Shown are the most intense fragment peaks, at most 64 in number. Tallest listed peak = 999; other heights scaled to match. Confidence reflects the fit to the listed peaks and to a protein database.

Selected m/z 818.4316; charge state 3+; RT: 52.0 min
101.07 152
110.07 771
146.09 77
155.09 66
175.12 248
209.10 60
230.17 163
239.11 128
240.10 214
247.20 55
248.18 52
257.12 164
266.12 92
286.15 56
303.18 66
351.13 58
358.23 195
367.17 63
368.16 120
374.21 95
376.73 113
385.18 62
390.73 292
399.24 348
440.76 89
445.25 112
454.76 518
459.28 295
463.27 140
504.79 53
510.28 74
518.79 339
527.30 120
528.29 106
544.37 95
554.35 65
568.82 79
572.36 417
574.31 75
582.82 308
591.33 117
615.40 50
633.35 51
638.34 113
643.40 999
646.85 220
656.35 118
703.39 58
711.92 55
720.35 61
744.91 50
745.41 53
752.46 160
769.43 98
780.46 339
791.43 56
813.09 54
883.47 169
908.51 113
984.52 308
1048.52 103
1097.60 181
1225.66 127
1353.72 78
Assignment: (+229.16)-QTIAHQQQQLTNLQM(+15.99)AAQR (near certain, 99%)
PTMs: a TMT 6/10/11-plex tag on the N-terminus and oxidation on M15
Formula: C99[13C]4H174N33[15N]O33S
Mass error: -3.2 ppm
Share of listed intensity explained: 80%
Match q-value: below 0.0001
Taxon: Mus musculus
Precursor neutral mass: 2452.273 Da
Interpreted peaks: 101.07 immonium Q, 110.07 immonium H, 175.12 y1, 209.10 int(AH), 230.17 whole tag, 257.12 int(QQ), 266.12 int(HQ), 286.15 y2-NH3, 303.18 y2, 358.23 b1, 374.21 y3, 385.18 int(QQQ), 390.73 b5++, 445.25 y4, 454.76 b6++, 459.28 b2, 510.28 b7-NH3++, 518.79 b7++, 528.29 y5-CH4SO, 544.37 a3, 554.35 b3-H2O, 572.36 b3, 574.31 b8-NH3++, 582.82 b8++, 615.40 a4, 638.34 b9-NH3++, 643.40 b4, 646.85 b9++, 656.35 y6-CH4SO, 703.39 b10++, 720.35 y6, 744.91 b11-H2O++, 745.41 b11-H2O++ 13C, 752.46 a5, 769.43 y7-CH4SO, 780.46 b5, 883.47 y8-CH4SO, 908.51 b6, 984.52 y9-CH4SO, 1048.52 y9, 1097.60 y10-CH4SO, 1225.66 y11-CH4SO, 1353.72 y12-CH4SO

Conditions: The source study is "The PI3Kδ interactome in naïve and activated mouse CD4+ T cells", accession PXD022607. Sample source (organism): Mus musculus. Recorded for this sample: material: CD4+ T cell blasts; extract: streptavidin affinity purification; mixed: p110δ-AviTag vs control pull-down, unstimulated vs TCR-stimulated. Proteins were proteolysed with trypsin. Spectra were recorded on Q Exactive Plus using HCD fragmentation.